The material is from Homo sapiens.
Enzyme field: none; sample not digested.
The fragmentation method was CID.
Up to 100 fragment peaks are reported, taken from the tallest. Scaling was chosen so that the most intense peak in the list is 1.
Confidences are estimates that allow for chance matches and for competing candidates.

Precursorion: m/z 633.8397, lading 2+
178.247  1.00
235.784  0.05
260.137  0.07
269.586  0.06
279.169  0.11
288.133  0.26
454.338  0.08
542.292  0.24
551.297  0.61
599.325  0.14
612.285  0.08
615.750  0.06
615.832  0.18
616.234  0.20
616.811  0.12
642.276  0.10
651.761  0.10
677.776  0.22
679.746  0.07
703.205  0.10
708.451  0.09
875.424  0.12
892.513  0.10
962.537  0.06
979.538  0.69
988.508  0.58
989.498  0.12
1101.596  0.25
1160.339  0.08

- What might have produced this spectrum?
  TWSADSKVLLF
Confidence: 99%

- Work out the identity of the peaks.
  a2 260.137
y2 279.169
b2 288.133
internal KVLL 454.338
b10-H2O 2+ 542.292
b10 2+ 551.297
b8 875.424
y8 892.513
y9 979.538
b9 988.508
b10 1101.596

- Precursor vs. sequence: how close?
  The m/z should be 633.8401 in theory, so the error is -0.6 ppm.